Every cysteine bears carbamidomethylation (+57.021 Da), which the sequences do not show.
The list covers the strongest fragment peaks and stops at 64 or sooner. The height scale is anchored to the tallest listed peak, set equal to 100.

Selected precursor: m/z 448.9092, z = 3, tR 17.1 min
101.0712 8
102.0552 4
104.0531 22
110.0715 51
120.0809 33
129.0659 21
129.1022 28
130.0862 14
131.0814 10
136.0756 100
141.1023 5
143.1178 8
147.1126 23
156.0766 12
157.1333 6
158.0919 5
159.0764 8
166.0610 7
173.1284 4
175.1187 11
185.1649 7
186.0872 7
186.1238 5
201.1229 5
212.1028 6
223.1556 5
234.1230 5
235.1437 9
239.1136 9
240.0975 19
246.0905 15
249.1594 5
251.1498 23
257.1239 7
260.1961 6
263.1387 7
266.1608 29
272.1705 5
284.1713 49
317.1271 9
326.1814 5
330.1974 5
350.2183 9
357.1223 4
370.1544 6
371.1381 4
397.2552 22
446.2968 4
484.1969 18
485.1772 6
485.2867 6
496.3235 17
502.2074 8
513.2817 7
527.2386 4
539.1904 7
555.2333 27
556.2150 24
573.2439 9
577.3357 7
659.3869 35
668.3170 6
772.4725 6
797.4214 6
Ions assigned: 147.1126 y1+ +K, 284.1713 y2+ +H, 397.2552 y3+ +I, 496.3235 y4+ +V, 659.3869 y5+ +Y, 330.1974 y5++, 772.4725 y6+ +L, 257.1239 b2+ +QQ, 502.2074 b4+ +MN, 573.2439 b5+ +A, 129.1022 y1-H2O+, 130.0862 y1-NH3+, 266.1608 y2-H2O+, 239.1136 b2-H2O+, 240.0975 b2-NH3+, 370.1544 b3-H2O+, 371.1381 b3-NH3+, 484.1969 b4-H2O+, 485.1772 b4-NH3+, 555.2333 b5-H2O+, 556.2150 b5-NH3+, 668.3170 b6-H2O+, 101.0712 a1+, 158.0919 int(NA-CO), 186.0872 int(NA), 223.1556 int(IH-CO), 235.1437 int(YV-CO), 246.0905 int(MN), 251.1498 int(IH), 263.1387 int(YV), 317.1271 int(MNA), 350.2183 int(VIH), 513.2817 int(YVIH), 104.0531 imm. M, 110.0715 imm. H, 136.0756 imm. Y
Top candidate: QQMNALYVIHK, probability 99%
PTMs: none; Elemental formula: C60H97N17O16S; Calculated mass: 1343.7020 Da; Explained intensity: 75%; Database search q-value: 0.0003

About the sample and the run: The protease here was trypsin. MS instrument: Q Exactive | fragmentation: HCD.